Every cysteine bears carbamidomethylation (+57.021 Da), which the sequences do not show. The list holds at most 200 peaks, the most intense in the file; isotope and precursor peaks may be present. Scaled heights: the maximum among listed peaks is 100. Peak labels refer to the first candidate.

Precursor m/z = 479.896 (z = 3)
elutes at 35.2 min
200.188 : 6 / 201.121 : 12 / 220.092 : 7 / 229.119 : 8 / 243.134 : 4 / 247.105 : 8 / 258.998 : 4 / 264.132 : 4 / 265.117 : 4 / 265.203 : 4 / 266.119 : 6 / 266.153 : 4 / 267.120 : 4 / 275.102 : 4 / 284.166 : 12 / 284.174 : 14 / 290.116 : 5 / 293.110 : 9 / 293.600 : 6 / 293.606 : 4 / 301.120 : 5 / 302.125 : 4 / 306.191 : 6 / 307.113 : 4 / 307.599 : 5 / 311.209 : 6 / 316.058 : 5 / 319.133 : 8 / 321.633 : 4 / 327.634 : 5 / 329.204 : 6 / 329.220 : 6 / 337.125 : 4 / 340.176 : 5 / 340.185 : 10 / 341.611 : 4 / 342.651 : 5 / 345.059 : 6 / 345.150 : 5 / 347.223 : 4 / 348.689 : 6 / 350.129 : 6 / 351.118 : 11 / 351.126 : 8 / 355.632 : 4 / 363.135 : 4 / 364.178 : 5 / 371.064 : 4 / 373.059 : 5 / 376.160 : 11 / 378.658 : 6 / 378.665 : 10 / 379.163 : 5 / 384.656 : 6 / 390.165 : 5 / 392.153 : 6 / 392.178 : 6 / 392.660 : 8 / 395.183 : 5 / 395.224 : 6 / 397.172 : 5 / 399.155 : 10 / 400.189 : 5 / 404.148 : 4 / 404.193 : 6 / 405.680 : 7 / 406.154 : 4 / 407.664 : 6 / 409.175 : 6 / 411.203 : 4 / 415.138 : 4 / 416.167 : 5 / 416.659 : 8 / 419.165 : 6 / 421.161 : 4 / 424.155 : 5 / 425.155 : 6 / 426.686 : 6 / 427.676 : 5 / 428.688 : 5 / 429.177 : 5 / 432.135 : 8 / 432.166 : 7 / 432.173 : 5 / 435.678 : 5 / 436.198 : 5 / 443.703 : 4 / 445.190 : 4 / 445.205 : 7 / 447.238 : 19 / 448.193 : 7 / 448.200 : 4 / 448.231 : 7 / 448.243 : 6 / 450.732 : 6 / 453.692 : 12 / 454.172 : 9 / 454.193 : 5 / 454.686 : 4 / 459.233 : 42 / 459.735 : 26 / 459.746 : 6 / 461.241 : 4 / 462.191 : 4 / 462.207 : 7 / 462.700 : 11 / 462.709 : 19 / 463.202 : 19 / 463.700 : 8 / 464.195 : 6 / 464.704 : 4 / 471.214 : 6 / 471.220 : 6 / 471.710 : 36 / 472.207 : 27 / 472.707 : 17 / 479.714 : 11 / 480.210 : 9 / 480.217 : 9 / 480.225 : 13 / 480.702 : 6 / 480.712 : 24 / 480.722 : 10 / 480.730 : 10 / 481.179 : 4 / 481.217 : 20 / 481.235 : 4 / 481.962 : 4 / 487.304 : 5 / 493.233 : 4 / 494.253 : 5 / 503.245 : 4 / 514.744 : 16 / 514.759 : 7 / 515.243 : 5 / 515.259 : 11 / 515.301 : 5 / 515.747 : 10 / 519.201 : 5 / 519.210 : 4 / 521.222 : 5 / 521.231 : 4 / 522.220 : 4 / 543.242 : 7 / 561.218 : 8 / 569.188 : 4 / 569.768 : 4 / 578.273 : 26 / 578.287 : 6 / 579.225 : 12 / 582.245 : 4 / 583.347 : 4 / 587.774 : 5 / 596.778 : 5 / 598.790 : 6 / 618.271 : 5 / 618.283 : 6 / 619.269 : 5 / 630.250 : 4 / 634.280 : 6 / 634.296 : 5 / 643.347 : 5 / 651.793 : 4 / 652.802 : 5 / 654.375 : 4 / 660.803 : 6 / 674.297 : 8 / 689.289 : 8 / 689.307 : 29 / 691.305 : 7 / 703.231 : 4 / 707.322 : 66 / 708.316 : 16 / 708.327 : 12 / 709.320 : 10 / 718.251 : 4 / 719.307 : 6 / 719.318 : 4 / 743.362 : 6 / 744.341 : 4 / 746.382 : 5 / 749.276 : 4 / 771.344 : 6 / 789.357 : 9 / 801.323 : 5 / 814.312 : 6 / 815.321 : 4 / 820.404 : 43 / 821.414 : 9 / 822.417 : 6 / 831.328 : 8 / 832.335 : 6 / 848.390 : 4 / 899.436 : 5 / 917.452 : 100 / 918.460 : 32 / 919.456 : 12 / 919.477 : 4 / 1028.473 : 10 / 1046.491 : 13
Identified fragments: 917.452: y7, 707.322: y5, 820.404: y6, 459.233: y7++, 918.460: y7 iso1, 689.307: y5-H2O, 459.735: y7++ iso1, 578.273: y4, 447.238: y3, 514.744: y8-H2O++, 284.174: y2, 1046.491: y8, 201.121: a2, 708.327: y5 iso1, 919.456: y7 iso2, 1028.473: y8-H2O, 340.185: EPI internal, 821.414: y6 iso1, 229.119: b2, 561.218: EMYH internal, 618.283: b5, 822.417: y6 iso2, 660.803: y10-H2O++, 392.178: b3, 424.155: EMY internal, 634.296: PIEMY internal, 521.222: b4, 515.243: y8-H2O++ iso1, 432.173: MYH internal, 899.436: y7-H2O, 390.165: YEP internal, 596.778: y9-NH3++, 519.210: EYEP internal, 493.233: a4
Putative IDs:
#1 VEYEPIEMYHK | 0.99
PTMs: none
Intensity explained: 34%
Cleavages seen: 8 of 10
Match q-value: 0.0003
Protein's organism: Candidatus Lokiarchaeum
Observed mass: 1436.666 Da

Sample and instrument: This sample is of Candidatus Lokiarchaeum ossiferum origin. Conditions of this sample: material: formaldehyde-crosslinked cell lysate; treatment: anti-Lokiactin antibody pull-down; extract: immunoprecipitation, on-bead digest. The peptides result from digestion with trypsin. MS instrument: timsTOF HT.